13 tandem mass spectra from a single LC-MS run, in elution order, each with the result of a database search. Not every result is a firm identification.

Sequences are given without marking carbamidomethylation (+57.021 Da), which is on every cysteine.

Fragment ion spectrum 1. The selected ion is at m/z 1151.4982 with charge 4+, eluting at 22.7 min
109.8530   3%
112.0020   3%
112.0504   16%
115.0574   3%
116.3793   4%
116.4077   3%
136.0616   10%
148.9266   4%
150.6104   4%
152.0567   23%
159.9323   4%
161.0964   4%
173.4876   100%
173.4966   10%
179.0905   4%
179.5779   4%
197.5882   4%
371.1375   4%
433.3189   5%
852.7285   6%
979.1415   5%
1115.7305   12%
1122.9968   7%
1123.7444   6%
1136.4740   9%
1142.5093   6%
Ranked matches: no peptide assigned

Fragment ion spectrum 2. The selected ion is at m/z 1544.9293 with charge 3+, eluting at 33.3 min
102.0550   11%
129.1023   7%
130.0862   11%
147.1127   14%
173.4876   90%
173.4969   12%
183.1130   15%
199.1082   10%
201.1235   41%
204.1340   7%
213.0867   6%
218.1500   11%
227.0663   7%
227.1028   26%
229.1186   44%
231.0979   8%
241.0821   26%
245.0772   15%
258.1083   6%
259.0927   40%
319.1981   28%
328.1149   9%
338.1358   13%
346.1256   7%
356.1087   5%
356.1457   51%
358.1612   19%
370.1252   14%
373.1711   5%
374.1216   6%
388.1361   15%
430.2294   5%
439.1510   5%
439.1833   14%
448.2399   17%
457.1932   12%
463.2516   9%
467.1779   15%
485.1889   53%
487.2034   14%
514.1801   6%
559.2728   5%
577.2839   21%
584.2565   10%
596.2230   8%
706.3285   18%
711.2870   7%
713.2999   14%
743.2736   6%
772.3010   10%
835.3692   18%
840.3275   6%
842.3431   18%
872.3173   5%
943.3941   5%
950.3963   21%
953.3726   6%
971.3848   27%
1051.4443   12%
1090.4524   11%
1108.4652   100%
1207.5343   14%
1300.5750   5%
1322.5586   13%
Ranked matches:
1. VEEEPEEEPEETAEDTTEDTEQDEDEEM[Oxidation]DVGTDEEEETAK, probability 90%
Matched peaks: 102.0550 -> imm(E) | 129.1023 -> y1-18 | 130.0862 -> y1-17 | 147.1127 -> y1 | 199.1082 -> internal EP-28 | 201.1235 -> a2 | 213.0867 -> internal ET-18 | 218.1500 -> y2 | 227.0663 -> internal ED-18 | 227.1028 -> internal EP | 229.1186 -> b2 | 231.0979 -> internal ET | 241.0821 -> internal EE-18 | 245.0772 -> internal ED | 258.1083 -> internal EQ | 259.0927 -> internal EE | 319.1981 -> y3 | 328.1149 -> internal EDT-18 | 338.1358 -> internal EEP-18 | 346.1256 -> internal EDT | 356.1087 -> internal EDE-18 | 356.1457 -> internal EEP | 358.1612 -> b3 | 370.1252 -> internal EEE-18 | 373.1711 -> internal DVGT | 374.1216 -> internal EDE | 388.1361 -> internal EEE | 430.2294 -> y4-18 | 448.2399 -> y4 | 457.1932 -> internal PEET | 485.1889 -> internal EEEP | 487.2034 -> b4 | 559.2728 -> y5-18 | 577.2839 -> y5 | 584.2565 -> b5 | 706.3285 -> y6 | 711.2870 -> internal PEEEPE | 713.2999 -> b6 | 835.3692 -> y7 | 842.3431 -> b7 | 943.3941 -> a8 | 950.3963 -> y8 | 953.3726 -> b8-18 | 971.3848 -> b8 | 1051.4443 -> y9 | 1090.4524 -> y10-18 | 1108.4652 -> y10 | 1207.5343 -> y11 | 1322.5586 -> y12

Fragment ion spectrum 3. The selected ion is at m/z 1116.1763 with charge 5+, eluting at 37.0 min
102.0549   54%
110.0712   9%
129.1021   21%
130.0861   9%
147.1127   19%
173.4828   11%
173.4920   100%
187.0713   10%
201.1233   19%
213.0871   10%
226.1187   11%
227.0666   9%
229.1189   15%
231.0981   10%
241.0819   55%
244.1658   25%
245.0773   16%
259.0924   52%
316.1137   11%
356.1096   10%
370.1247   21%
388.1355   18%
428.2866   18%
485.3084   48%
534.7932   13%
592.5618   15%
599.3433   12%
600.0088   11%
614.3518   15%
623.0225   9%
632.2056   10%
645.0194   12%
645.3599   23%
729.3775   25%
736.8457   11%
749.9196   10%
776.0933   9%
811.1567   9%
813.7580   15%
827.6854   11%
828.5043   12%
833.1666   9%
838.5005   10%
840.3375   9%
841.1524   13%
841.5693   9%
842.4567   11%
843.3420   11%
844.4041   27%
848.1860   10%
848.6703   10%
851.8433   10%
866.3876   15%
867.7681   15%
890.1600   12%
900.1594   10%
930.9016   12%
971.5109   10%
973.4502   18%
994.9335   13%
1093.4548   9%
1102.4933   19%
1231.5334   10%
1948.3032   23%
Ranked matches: none found

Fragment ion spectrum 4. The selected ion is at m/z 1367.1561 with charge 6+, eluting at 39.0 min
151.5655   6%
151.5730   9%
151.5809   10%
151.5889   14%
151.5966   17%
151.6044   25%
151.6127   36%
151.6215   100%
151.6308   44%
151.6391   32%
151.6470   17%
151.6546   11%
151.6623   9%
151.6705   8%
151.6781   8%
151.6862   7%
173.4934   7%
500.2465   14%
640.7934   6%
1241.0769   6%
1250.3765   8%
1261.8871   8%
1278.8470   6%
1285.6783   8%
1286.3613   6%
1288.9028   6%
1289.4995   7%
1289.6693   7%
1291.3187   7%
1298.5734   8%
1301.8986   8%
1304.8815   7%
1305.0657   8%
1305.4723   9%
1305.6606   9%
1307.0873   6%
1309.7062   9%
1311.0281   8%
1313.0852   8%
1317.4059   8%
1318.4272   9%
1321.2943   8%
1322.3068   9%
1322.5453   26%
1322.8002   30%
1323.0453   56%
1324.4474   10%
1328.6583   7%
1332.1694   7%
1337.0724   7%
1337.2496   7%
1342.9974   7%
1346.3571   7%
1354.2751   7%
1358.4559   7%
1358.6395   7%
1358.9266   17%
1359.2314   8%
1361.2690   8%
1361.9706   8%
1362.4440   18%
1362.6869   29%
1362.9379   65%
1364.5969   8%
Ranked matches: unassigned

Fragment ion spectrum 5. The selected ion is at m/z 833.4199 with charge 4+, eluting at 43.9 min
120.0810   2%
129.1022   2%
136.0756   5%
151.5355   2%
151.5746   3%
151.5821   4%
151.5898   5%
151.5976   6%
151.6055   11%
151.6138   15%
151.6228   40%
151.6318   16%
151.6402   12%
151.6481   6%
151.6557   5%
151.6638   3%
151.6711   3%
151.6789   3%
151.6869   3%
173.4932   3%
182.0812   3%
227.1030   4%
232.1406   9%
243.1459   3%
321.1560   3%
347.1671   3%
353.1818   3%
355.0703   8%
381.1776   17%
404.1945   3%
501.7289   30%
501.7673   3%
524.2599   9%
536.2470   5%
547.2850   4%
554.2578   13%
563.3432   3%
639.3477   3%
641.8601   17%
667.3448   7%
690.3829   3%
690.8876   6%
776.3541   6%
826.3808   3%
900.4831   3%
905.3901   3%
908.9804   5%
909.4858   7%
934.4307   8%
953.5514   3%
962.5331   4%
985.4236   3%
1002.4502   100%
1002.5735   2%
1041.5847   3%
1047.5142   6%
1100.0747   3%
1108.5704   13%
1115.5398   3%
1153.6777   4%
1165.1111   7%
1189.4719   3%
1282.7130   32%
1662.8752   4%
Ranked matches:
1. NKVNRLLDSLEPPGEPGPSTNIPENDTVDGR, probability 90%
Matched peaks: 227.1030 -> internal EP | 232.1406 -> y2 | 243.1459 -> b2 | 347.1671 -> y3 | 381.1776 -> internal EPPG | 501.7289 -> y9(2+) | 547.2850 -> y5 | 554.2578 -> internal PGPSTN | 641.8601 -> b11(2+) | 690.3829 -> b12(2+) | 776.3541 -> y7 | 826.3808 -> y16-17(2+) | 905.3901 -> y8 | 908.9804 -> b17(2+) | 909.4858 -> b17(2+)+i | 953.5514 -> b8 | 985.4236 -> y9-17 | 1002.4502 -> y9 | 1108.5704 -> b21(2+) | 1115.5398 -> y10 | 1153.6777 -> b10 | 1165.1111 -> b22(2+) | 1282.7130 -> b11 | 1662.8752 -> b15

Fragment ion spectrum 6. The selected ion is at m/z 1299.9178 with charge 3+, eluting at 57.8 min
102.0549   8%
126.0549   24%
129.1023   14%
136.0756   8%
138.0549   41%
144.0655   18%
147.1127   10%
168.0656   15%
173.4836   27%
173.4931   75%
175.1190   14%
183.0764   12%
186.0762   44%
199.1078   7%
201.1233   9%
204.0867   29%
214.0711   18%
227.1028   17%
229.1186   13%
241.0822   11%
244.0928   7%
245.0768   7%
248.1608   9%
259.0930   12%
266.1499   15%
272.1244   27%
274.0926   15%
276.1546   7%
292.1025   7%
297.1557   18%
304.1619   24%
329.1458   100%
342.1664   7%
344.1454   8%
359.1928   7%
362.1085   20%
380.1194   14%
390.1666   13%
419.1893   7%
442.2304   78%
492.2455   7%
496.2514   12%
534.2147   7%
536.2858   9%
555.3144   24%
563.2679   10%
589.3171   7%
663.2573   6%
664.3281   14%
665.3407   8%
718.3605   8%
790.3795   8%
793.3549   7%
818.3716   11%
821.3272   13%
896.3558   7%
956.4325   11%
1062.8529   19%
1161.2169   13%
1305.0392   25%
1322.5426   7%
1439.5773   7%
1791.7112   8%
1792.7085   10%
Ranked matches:
1. [Acetyl]-SAAGLLAPAPAQAGAPPAPEYYPEEDEELESAEDDER, probability 90%
Matched peaks: 102.0549 -> a1 | 136.0756 -> imm(Y) | 175.1190 -> y1 | 183.0764 -> b2-18 | 266.1499 -> internal PAP | 272.1244 -> b3 | 297.1557 -> internal PAQ | 304.1619 -> y2 | 329.1458 -> b4 | 390.1666 -> internal PEY | 419.1893 -> y3 | 442.2304 -> b5 | 492.2455 -> internal PPAPE | 496.2514 -> internal PAQAGA | 534.2147 -> y4 | 536.2858 -> internal PAPAQA | 555.3144 -> b6 | 663.2573 -> y5 | 821.3272 -> y7 | 896.3558 -> y15(2+) | 1305.0392 -> y22(2+) | 1791.7112 -> y15 | 1792.7085 -> y15+i

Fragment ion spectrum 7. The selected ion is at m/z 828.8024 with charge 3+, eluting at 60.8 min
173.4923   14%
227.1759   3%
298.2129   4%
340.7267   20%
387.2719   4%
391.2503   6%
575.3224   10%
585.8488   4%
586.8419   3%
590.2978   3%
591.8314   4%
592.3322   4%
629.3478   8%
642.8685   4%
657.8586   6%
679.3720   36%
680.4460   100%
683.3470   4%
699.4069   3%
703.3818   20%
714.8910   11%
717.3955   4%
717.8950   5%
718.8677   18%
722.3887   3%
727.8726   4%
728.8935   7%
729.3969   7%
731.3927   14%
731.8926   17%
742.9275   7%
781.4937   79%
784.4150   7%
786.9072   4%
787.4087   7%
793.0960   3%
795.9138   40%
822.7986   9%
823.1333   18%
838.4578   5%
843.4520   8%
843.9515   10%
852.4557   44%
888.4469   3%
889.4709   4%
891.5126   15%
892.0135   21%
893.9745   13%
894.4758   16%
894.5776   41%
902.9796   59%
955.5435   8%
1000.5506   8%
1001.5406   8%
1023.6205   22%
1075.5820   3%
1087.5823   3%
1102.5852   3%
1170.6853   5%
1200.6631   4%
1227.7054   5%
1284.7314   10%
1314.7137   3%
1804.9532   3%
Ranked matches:
1. DGRM[Oxidation]LIKLLEVLSGEMLPKPTK, probability 60%
Matched peaks: 591.8314 -> y11-18(2+) | 592.3322 -> y11-18(2+)+i | 642.8685 -> b11(2+) | 699.4069 -> b12(2+) | 714.8910 -> y13(2+) | 742.9275 -> b13(2+) | 822.7986 -> parent-18(3+) | 823.1333 -> parent-17(3+) | 892.0135 -> y16(2+) | 1000.5506 -> y9 | 1087.5823 -> y10 | 1200.6631 -> y11 | 1284.7314 -> b11

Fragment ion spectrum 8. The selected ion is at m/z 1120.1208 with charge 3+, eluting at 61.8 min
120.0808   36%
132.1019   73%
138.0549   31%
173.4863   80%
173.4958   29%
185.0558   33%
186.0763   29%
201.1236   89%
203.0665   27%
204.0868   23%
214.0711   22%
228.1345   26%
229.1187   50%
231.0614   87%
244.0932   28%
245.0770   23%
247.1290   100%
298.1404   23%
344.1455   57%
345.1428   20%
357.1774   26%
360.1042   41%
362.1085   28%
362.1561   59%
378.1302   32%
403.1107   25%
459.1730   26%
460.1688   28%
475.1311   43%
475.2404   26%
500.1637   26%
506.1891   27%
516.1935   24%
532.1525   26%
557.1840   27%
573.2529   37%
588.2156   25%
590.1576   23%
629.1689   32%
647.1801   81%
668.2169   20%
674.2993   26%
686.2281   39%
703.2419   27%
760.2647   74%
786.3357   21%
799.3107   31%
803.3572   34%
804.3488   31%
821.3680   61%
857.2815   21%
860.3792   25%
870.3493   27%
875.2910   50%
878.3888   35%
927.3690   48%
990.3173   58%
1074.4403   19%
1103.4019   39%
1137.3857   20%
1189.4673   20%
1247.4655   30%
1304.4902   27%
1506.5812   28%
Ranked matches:
1. INETDTFGPGDDDEIQFDDIGDDDEDIDDI, probability 90%
Matched peaks: 120.0808 -> imm(F) | 132.1019 -> y1 | 228.1345 -> b2 | 229.1187 -> y2-18 | 247.1290 -> y2 | 344.1455 -> y3-18 | 345.1428 -> internal NET | 357.1774 -> b3 | 360.1042 -> internal DDE | 362.1561 -> y3 | 378.1302 -> internal FDD | 403.1107 -> internal GDDD | 459.1730 -> internal DIDD | 460.1688 -> internal NETD | 475.1311 -> internal DDDE | 475.2404 -> y4 | 500.1637 -> internal PGDDD | 506.1891 -> internal QFDD | 573.2529 -> b5 | 674.2993 -> b6 | 803.3572 -> b7-18 | 804.3488 -> b7-17 | 821.3680 -> b7 | 860.3792 -> b8-18 | 878.3888 -> b8 | 1103.4019 -> y10-18 | 1506.5812 -> b14

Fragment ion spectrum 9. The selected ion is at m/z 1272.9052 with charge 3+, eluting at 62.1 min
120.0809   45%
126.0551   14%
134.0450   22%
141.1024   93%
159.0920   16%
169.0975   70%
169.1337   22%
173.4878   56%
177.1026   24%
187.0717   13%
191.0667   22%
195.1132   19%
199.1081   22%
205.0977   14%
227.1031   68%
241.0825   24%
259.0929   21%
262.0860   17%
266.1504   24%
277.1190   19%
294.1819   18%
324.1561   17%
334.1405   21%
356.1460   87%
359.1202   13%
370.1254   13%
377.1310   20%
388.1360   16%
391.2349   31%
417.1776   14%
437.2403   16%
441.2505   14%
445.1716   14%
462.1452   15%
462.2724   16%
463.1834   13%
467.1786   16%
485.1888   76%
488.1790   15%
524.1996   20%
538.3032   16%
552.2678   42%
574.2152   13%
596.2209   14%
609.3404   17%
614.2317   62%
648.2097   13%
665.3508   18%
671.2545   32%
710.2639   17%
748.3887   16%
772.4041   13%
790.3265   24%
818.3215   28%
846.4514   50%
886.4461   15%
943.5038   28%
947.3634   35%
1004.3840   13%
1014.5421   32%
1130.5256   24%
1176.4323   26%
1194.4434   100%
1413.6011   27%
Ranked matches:
1. APPPVFYNKPPEIDITCWDADPVPEEEEGFEGGD, probability 90%
Matched peaks: 120.0809 -> imm(F) | 134.0450 -> y1 | 141.1024 -> a2 | 159.0920 -> imm(W) | 169.0975 -> b2 | 191.0667 -> y2 | 266.1504 -> b3 | 294.1819 -> internal PPV | 324.1561 -> internal PPE | 334.1405 -> internal EGF | 356.1460 -> internal PEE | 359.1202 -> y4-18 | 370.1254 -> internal EEE-18 | 377.1310 -> y4 | 388.1360 -> internal EEE | 391.2349 -> internal PPPV | 437.2403 -> internal PPEI | 441.2505 -> internal PPVF | 462.1452 -> internal CWD | 462.2724 -> b5 | 463.1834 -> internal EEGF | 485.1888 -> internal PEEE | 488.1790 -> internal WDAD | 524.1996 -> y5 | 538.3032 -> internal PPPVF | 552.2678 -> internal PPEID | 609.3404 -> b6 | 614.2317 -> internal PEEEE | 665.3508 -> internal PPEIDI | 671.2545 -> internal PEEEEG | 710.2639 -> y7 | 772.4041 -> b7 | 886.4461 -> b8 | 1014.5421 -> b9 | 1176.4323 -> y11-18 | 1194.4434 -> y11

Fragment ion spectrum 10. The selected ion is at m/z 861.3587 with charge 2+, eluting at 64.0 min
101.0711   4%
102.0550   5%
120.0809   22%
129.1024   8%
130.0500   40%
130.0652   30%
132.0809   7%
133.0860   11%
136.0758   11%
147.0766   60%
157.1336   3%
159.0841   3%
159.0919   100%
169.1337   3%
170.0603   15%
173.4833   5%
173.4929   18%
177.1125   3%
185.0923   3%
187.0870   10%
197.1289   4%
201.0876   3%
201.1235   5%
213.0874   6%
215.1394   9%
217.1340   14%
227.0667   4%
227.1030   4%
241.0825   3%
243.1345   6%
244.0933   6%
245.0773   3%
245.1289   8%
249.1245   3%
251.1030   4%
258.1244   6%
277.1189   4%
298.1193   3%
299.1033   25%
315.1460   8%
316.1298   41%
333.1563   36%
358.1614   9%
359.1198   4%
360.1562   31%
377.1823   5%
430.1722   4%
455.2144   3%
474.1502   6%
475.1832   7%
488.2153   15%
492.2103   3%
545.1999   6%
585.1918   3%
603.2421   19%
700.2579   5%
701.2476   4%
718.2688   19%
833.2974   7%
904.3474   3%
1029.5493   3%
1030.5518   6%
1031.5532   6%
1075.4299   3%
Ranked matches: no peptide assigned

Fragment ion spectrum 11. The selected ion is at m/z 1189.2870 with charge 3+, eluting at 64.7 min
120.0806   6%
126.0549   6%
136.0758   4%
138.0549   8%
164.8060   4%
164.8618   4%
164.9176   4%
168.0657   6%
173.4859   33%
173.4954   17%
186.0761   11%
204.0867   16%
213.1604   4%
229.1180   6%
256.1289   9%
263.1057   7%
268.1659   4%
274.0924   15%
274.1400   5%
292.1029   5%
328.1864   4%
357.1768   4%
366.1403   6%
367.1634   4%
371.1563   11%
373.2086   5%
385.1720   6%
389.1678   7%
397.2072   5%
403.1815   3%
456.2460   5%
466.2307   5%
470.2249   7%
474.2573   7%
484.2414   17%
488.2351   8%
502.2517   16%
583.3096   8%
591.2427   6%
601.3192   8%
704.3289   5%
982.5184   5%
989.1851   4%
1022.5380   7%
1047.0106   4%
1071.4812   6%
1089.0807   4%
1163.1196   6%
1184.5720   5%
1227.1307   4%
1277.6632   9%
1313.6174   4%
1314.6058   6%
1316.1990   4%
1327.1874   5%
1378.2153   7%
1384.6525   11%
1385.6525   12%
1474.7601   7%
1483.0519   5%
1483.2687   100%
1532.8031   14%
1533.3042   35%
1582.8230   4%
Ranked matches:
1. LDSSVVPNTVTEFTITRLNPATEYEISLNSVR, probability 90%
Matched peaks: 120.0806 -> imm(F) | 136.0758 -> imm(Y) | 229.1180 -> b2 | 256.1289 -> internal SSV-18 | 274.1400 -> internal SSV | 373.2086 -> internal SSVV | 385.1720 -> b4-18 | 389.1678 -> internal DSSV | 403.1815 -> b4 | 474.2573 -> a5 | 484.2414 -> b5-18 | 502.2517 -> b5 | 583.3096 -> b6-18 | 601.3192 -> b6 | 1089.0807 -> y19(2+) | 1227.1307 -> y21(2+) | 1277.6632 -> y22(2+) | 1327.1874 -> y23(2+) | 1474.7601 -> y26-17(2+) | 1483.2687 -> y26(2+) | 1532.8031 -> y27(2+) | 1533.3042 -> y27(2+)+i

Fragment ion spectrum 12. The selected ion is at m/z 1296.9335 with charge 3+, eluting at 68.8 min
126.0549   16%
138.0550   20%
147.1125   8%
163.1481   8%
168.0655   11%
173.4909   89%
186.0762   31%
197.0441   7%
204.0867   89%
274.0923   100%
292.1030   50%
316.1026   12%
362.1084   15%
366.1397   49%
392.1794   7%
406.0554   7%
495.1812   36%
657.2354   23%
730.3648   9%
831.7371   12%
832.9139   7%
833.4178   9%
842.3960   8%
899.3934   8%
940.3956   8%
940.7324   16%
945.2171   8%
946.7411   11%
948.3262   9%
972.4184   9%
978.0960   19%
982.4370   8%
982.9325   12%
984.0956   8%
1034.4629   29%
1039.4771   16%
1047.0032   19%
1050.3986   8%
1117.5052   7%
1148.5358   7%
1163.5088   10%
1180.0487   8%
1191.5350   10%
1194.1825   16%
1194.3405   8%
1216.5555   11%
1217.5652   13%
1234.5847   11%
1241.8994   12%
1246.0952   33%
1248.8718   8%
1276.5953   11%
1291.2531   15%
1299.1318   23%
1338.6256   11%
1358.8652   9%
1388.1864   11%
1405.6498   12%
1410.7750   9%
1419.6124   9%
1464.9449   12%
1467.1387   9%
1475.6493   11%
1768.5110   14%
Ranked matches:
1. EVSSPDDLELELENLEINDDTLELEGGDEAEDLTK, probability 60%
Matched peaks: 147.1125 -> y1 | 972.4184 -> b9 | 982.4370 -> y18(2+) | 982.9325 -> y18(2+)+i | 1034.4629 -> y10 | 1163.5088 -> y11 | 1276.5953 -> y12 | 1291.2531 -> parent-17(3+)

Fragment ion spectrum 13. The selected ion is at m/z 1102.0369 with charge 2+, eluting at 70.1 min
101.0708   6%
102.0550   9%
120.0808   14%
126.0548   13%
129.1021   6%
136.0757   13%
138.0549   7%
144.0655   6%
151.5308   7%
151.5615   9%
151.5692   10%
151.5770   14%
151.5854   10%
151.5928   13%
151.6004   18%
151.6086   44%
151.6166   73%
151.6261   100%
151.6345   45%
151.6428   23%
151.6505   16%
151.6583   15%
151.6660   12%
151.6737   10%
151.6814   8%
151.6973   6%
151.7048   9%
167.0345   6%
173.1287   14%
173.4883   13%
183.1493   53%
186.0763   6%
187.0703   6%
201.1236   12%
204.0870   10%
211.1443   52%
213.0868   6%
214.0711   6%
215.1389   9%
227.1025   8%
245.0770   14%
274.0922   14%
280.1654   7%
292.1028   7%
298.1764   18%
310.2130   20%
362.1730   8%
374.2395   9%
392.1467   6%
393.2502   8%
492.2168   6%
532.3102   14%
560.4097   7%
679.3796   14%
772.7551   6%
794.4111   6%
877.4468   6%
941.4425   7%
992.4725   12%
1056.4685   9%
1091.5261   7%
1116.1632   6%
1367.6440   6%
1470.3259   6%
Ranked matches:
1. SLPIVFDEFVDM[Oxidation]DFGTGAVK, probability 90%
Matched peaks: 102.0550 -> imm(E) | 120.0808 -> imm(F) | 129.1021 -> y1-18 | 173.1287 -> a2 | 201.1236 -> b2 | 280.1654 -> b3-18 | 298.1764 -> b3 | 374.2395 -> y4 | 393.2502 -> b4-18 | 532.3102 -> y6 | 679.3796 -> y7 | 794.4111 -> y8 | 877.4468 -> y9-64 | 941.4425 -> y9 | 992.4725 -> y10-64 | 1056.4685 -> y10 | 1367.6440 -> y13-64

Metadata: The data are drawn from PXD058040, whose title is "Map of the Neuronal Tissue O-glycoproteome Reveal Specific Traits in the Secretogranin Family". Species sampled: Homo sapiens. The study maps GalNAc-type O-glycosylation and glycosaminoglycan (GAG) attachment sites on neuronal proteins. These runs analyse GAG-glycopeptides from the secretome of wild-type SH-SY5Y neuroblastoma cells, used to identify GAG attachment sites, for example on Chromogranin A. The proteins were cleaved with trypsin. The fragmentation method was HCD, and the measurements were made on Orbitrap Fusion.